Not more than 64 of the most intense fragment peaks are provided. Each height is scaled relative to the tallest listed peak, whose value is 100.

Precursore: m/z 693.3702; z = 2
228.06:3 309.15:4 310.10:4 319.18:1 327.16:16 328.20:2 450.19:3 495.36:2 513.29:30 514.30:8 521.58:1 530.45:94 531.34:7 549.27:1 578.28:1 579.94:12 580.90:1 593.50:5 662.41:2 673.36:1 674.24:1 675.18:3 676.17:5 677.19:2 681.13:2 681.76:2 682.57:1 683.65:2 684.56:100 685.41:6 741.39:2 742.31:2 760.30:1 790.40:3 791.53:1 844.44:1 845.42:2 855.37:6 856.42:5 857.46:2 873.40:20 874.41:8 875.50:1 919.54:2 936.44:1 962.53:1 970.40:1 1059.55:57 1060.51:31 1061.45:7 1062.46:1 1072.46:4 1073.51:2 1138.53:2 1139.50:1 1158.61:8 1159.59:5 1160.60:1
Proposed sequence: QVVPGDQLVMTAK - probable, 90%
Molecular formula: C60H104N16O19S; Calculated mass: 1384.7384 Da; Precursor mass error: -9.1 ppm; Intensity explained: 69%; Cleavages seen: 6 of 12; Protein match: 3-hydroxyacyl-[acyl-carrier-protein] dehydratase FabZ (fabZ, Q8E720); Measured neutral mass: 1384.726 Da; Order not fixed by the main ion series: Q1-V2, P4-D6, Q7-L8, T11-K13
Matched peaks: [(228.06, "b2+"), (309.15, "b3-H2O+"), (319.18, "y3+"), (327.16, "b3+"), (450.19, "y4+"), (530.45, "y10++"), (549.27, "y5+"), (579.94, "y11++"), (684.56, "parent-H2O++"), (790.40, "y7+"), (791.53, "y7+ M+1"), (919.54, "b9-NH3+"), (936.44, "b9+"), (1059.55, "y10+"), (1060.51, "y10+ M+1"), (1158.61, "y11+"), (1159.59, "y11+ M+1")]

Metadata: Organisms in this study: Streptococcus agalactiae FSL S3-026 and Streptococcus dysgalactiae subsp. equisimilis SK1249. The peptides come from proteins digested with trypsin. Fragment tolerance: 0.5 m/z.